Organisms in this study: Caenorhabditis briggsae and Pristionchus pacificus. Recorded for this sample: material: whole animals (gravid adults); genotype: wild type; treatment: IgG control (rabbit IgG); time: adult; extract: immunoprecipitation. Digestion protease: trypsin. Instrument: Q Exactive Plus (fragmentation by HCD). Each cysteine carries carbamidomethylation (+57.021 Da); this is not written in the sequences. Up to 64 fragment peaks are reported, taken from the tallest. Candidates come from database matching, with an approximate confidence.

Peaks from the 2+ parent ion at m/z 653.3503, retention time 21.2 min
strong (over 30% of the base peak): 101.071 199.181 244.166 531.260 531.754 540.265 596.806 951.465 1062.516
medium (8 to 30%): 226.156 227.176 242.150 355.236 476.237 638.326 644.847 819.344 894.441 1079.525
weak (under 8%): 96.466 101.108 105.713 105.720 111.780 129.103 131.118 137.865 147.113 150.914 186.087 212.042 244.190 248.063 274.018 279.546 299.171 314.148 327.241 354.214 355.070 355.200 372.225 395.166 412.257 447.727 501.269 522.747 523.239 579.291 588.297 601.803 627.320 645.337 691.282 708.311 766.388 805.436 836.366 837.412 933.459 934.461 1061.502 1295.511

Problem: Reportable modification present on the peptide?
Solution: Nope.

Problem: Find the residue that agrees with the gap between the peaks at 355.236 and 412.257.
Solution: Between the peaks lies a gap of 57.021, matching glycine (G), for which the residue mass is 57.021.

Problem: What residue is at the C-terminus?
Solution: The residue is lysine (K).

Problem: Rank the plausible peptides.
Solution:
* LLQGGAQHEQPK 99%

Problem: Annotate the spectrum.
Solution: imm. Q 101.071, imm. K 101.108, y1-H2O 129.103, y1 147.113, internal-QG 186.087, a2 199.181, y2-H2O 226.156, b2 227.176, internal-LQ 242.150, y2 244.166, internal-LQG 299.171, internal-QGGA 314.148, a3 327.241, y3-H2O 354.214, y3-NH3 355.200, b3 355.236, y3 372.225, internal-QHE 395.166, b4 412.257, y8²⁺ 447.727, y9²⁺ 476.237, y4 501.269, y10-H2O²⁺ 531.260, y10-NH3²⁺ 531.754, y10²⁺ 540.265, y11-NH3²⁺ 588.297, y11²⁺ 596.806, y5 638.326, y6 766.388, b8 805.436, y7 837.412, y8 894.441, y9-H2O 933.459, y9 951.465, y10-H2O 1061.502, y10 1079.525

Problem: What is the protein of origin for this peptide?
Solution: Large ribosomal subunit protein eL38 (WBGene00090864, A0A2A6BWG3, Pristionchus pacificus), residues 1051 to 1062.

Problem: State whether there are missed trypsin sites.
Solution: None were missed.

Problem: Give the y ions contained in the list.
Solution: y1, y2, y3, y4, y5, y6, y7, y8, y9, y10 and y11.

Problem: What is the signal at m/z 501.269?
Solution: Peak m/z 501.269 -> y4: the last 4 residues (EQPK), charge 1+.